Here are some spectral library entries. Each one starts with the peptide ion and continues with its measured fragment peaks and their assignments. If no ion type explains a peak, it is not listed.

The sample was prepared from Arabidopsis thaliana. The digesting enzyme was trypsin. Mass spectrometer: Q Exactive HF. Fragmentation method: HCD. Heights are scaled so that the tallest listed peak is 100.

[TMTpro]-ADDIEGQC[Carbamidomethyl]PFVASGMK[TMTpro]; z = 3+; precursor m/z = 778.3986
102.055 -> 24 <E immonium> | 120.081 -> 25 <F immonium>
186.088 -> 30 <int GQ> | 217.134 -> 63 <int PF-CO>
245.129 -> 62 <int PF> | 305.214 -> 43 <whole tag>
344.197 -> 17 <int PFV> | 405.159 -> 29 <int C[Carbamidomethyl]PF>
451.320 -> 91 <y1> | 491.279 -> 19 <b2>
582.360 -> 21 <y2> | 606.306 -> 100 <b3>
639.381 -> 41 <y3> | 719.389 -> 76 <b4>
726.414 -> 64 <y4> | 797.451 -> 70 <y5>
848.431 -> 65 <b5> | 905.453 -> 32 <b6>
1033.512 -> 58 <b7> | 1193.541 -> 26 <b8>
Certainty: secure, 99%

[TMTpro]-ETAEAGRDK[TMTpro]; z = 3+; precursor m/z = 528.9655
102.055 -> 39 <E immonium> | 305.214 -> 99 <whole tag>
425.757 -> 100 <y5++> | 434.257 -> 90 <b1>
451.320 -> 95 <y1> | 535.305 -> 46 <b2>
566.347 -> 77 <y2> | 576.324 -> 40 <y8++>
606.342 -> 66 <b3> | 735.384 -> 91 <b4>
Certainty: secure, 99%

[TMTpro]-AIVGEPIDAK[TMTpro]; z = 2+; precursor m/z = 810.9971
305.214 -> 50 <whole tag> | 326.171 -> 8 <int PID>
348.257 -> 21 <a1> | 376.252 -> 100 <b1>
451.320 -> 75 <y1> | 461.340 -> 17 <a2>
489.336 -> 81 <b2> | 522.358 -> 70 <y2>
560.409 -> 8 <a3> | 588.404 -> 45 <b3>
637.384 -> 31 <y3> | 645.427 -> 22 <b4>
746.477 -> 16 <a5> | 774.468 -> 60 <b5>
847.520 -> 79 <y5> | 984.606 -> 6 <b7>
1033.584 -> 24 <y7> | 1099.631 -> 18 <b8>
1132.653 -> 13 <y8>
Certainty: secure, 99%